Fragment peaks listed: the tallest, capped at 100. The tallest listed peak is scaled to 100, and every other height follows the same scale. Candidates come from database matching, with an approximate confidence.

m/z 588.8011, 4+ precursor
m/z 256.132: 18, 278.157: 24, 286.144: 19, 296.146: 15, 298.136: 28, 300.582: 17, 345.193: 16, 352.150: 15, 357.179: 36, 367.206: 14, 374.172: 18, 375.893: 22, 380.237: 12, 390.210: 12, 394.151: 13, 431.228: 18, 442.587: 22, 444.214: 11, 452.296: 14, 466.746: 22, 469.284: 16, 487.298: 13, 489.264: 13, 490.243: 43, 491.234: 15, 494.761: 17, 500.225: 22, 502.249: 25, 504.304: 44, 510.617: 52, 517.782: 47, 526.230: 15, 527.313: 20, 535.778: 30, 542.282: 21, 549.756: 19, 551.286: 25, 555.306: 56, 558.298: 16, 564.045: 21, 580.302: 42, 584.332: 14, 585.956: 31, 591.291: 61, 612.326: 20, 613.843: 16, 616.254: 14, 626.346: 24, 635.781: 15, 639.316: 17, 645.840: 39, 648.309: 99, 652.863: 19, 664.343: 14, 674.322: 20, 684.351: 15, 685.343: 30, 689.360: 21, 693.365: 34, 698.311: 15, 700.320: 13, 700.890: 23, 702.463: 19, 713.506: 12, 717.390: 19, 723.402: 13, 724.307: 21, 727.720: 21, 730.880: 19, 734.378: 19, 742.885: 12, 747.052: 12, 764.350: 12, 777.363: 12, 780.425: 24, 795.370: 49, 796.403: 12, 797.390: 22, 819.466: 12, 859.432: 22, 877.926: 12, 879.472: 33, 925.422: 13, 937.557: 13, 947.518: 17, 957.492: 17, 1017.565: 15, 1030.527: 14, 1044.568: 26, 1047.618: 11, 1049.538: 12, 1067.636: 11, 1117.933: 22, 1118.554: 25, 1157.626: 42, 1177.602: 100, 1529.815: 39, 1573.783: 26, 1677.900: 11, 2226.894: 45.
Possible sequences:
* PGTTLKPELKSEFEFGTEWR [0.90]
Modified residues: none | Calculated mass: 2351.1798 Da | Error: -1.9 ppm | Backbone bonds with an ion: 7 of 19 | Observed mass: 2351.175 Da | Residues whose order the peaks leave open: P1-T3, L5-K6, P7-E14, E18-R20
Ion assignments: 256.13 = b3; 296.15 = y4++; 357.18 = b4; 490.24 = y3; 591.29 = y4; 635.78 = y10-NH3++; 648.31 = y5; 777.36 = y6-H2O; 795.37 = y6; 877.93 = y14++; 1047.62 = b10-H2O

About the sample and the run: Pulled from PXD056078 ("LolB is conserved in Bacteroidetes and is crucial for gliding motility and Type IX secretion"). In terms of species, the sample is from Flavobacterium johnsoniae. Cleaved with trypsin. Mass spectrometer used: timsTOF Pro.